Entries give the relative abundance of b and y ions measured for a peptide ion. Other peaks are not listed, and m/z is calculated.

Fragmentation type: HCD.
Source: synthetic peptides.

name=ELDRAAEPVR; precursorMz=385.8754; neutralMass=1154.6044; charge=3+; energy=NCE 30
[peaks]
175.12;402[y(1)] 186.12;303[y(3)^2] 274.19;145[y(2)] 371.24;1000[y(3)] 399.73;124[y(7)^2]
457.25;271[y(8)^2] 500.28;158[y(4)] 513.79;89[y(9)^2] 571.32;40[y(5)] 642.36;26[y(6)]
656.34;28[b(6)]

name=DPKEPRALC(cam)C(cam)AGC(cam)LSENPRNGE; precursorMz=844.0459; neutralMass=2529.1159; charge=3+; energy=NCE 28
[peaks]
148.06;89[y(1)] 205.08;56[y(2)] 213.09;87[b(2)] 341.18;73[b(3)] 470.22;214[b(4)]
572.28;619[y(5)] 614.28;73[b(10)^2] 649.80;124[b(11)^2] 652.29;70[y(12)^2] 678.31;97[b(12)^2]
686.32;344[y(6)] 758.33;250[b(13)^2] 794.42;180[b(7)] 814.87;130[b(14)^2] 815.36;463[y(7)]
902.40;1000[y(8)] 922.91;336[b(16)^2] 1015.48;424[y(9)] 1030.96;967[y(18)^2] 1095.48;594[y(19)^2]
1159.53;271[y(20)^2] 1175.51;138[y(10)] 1232.53;200[y(11)]

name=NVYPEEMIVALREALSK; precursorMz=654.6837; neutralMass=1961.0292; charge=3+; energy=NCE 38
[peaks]
147.11;210[y(1)] 214.12;950[b(2)] 234.14;391[y(2)] 347.23;85[y(3)] 377.18;261[b(3)]
418.27;76[y(4)] 444.27;24[y(8)^2] 493.80;80[y(9)^2] 547.31;29[y(5)] 550.35;34[y(10)^2]
615.87;87[y(11)^2] 680.39;173[y(12)^2] 703.41;148[y(6)] 744.91;247[y(13)^2] 793.43;531[y(14)^2]
816.49;231[y(7)] 874.97;146[y(15)^2] 887.53;688[y(8)] 986.60;1000[y(9)] 1099.68;480[y(10)]
1230.72;289[y(11)] 1359.77;259[y(12)] 1488.81;183[y(13)]

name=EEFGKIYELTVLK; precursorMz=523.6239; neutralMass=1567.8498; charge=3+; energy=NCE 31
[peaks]
147.11;676[y(1)] 259.09;182[b(2)] 260.20;470[y(2)] 359.27;296[y(3)] 460.31;753[y(4)]
553.84;140[y(9)^2] 573.40;729[y(5)] 582.36;795[y(10)^2] 655.89;1000[y(11)^2] 702.44;435[y(6)]
720.41;170[y(12)^2] 865.50;576[y(7)]

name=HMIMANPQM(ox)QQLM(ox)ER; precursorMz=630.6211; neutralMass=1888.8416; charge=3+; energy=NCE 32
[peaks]
175.12;144[y(1)] 257.12;36[b(4)^2] 269.11;469[b(2)] 304.16;122[y(2)] 349.66;34[b(6)^2]
382.19;276[b(3)] 398.19;195[b(7)^2] 451.20;159[y(3)] 462.21;33[b(8)^2] 513.23;214[b(4)]
535.73;77[b(9)^2] 548.25;71[y(8)^2] 564.28;279[y(4)] 584.27;334[b(5)] 596.78;403[y(9)^2]
692.34;232[y(5)] 698.31;1000[b(6)] 820.40;336[y(6)] 923.42;67[b(8)] 967.43;370[y(7)]
1070.46;34[b(9)] 1095.49;40[y(8)]

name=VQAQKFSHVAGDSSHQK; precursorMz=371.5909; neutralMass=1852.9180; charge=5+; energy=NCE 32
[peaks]
147.11;843[y(1)] 206.62;314[y(3)^2] 228.13;398[b(2)] 250.13;127[y(4)^2] 275.17;427[y(2)]
293.65;646[y(5)^2] 299.17;104[b(3)] 351.16;140[y(6)^2] 379.68;429[y(7)^2] 384.85;80[y(11)^3]
412.23;664[y(3)] 415.19;416[y(8)^2] 499.26;533[y(4)] 519.26;93[y(14)^3] 576.77;333[y(11)^2]
586.29;1000[y(5)] 758.34;909[y(7)] 829.38;807[y(8)] 928.45;122[y(9)]